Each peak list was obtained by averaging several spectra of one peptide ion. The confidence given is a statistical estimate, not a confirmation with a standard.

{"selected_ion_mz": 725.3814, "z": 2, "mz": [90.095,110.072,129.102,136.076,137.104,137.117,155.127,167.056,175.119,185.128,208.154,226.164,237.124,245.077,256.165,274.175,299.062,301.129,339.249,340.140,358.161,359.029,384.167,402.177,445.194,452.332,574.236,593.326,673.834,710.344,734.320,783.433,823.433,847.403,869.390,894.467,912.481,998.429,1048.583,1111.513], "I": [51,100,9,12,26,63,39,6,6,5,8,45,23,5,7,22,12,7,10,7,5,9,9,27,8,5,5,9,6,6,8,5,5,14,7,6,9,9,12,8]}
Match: TYHK[Label:13C(6)15N(2)]ESDELIAK[Label:13C(6)15N(2)] - confident, 99%
PTMs: a heavy SILAC label on K4 and a heavy SILAC label on K12
Elemental formula: C51[13C]12H100N12[15N]4O22
Intensity explained: 72%
From protein: Triosephosphate isomerase (tpiA, P0A858)
Position in protein: 100-111
Organism: Escherichia coli
Order taken from the database: T1-Y2, S6-D7
Annotated peaks:
mz,ion
155.127,y1+
226.164,y2+
339.249,y3+
452.332,y4+
783.433,y7+
912.481,y8+
1048.583,y9+
593.326,y10++
402.177,b3+
869.390,b7+
998.429,b8+
1111.513,b9+
137.117,y1-H2O+
208.154,y2-H2O+
894.467,y8-H2O+
384.167,b3-H2O+
237.124,a2+
185.128,IA internal
245.077,DE internal
274.175,HK[Label:13C(6)15N(2)] internal
301.129,YH internal
358.161,DEL internal
445.194,SDEL internal
110.072,Imm-H
136.076,Imm-Y

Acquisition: Origin (species): Escherichia coli. The spectra were recorded with HCD fragmentation.